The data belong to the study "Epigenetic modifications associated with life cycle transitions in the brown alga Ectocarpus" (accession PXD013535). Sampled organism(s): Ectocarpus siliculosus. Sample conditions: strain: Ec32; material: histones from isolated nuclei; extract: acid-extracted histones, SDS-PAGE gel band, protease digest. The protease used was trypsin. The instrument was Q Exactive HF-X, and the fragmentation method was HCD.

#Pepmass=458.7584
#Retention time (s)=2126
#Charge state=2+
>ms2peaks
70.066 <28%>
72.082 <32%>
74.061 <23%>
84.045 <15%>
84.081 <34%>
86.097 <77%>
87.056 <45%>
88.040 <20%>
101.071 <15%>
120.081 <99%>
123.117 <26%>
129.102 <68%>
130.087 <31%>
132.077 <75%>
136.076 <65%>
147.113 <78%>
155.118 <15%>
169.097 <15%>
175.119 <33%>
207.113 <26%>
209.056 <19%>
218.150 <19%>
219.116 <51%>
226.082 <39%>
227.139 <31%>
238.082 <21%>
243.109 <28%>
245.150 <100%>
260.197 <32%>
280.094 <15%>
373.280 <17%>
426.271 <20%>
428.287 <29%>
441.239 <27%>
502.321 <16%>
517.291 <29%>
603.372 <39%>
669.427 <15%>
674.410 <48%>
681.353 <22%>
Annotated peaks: Imm-T = 74.061 | Imm-E-18 = 84.045 | Imm-K-17 = 84.081 | Imm-L/I = 86.097 | a1 = 87.056 | Imm-Q = 101.071 | y1-18 = 129.102 | y1-17 = 130.087 | y1 = 147.113 | b2-17 = 226.082 | b2 = 243.109 | y2 = 260.197 | y3 = 373.280 | y4 = 502.321 | y5 = 603.372 | y6 = 674.410
Top hit: NQATELLK
Probability correct: 0.99
Modifications: none | Chemical formula: C39H69N11O14 | Theoretical neutral mass: 915.5025 Da | Source protein: 60S ribosomal protein L7a (Esi_0043_0040, D8LN40) | Position in protein: 82-89 | Protein's organism: Ectocarpus siliculosus